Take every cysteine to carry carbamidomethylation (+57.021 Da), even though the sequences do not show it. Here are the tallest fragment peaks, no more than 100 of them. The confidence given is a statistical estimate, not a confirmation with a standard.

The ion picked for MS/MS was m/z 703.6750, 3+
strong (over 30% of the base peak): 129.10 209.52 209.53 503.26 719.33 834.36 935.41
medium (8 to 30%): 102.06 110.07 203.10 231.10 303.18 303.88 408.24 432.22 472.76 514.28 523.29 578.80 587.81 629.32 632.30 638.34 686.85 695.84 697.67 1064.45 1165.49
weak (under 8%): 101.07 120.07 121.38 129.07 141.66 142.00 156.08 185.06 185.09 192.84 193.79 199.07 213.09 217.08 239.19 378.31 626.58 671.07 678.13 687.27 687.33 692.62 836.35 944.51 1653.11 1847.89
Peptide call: KKKGGGGTTETETDSEAEGRA (0.99)
Formula: C83H141N27O37
Theoretical neutral mass: 2107.9982 Da
Precursor mass error: +2.4 ppm
Matched intensity: 65%
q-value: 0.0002
Neutral mass: 2108.003 Da
Annotated peaks: 102.06 immonium E, 129.10 b2++, 185.09 int TT-H2O, 199.07 int TD-H2O, 203.10 int TT, 213.09 int TE-H2O, 217.08 int TD, 231.10 int TE, 239.19 b2-H2O, 303.18 y3, 408.24 b9++, 432.22 y4, 472.76 b10++, 503.26 y5, 514.28 b11-H2O++, 523.29 b11++, 578.80 b12-H2O++, 587.81 b12++, 629.32 b13-H2O++, 632.30 y6, 638.34 b13++, 686.85 b14-H2O++, 687.33 b14-NH3++, 695.84 b14++, 697.67 precursor-H2O+++, 719.33 y7, 834.36 y8, 935.41 y9, 944.51 b10, 1064.45 y10, 1165.49 y11

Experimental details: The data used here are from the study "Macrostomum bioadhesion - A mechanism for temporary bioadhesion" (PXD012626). Species of origin: Macrostomum lignano. The sample: strain: DV1; material: tail tissue; extract: deglycosylated. Digested with Lys-N. Acquired on Q Exactive with HCD.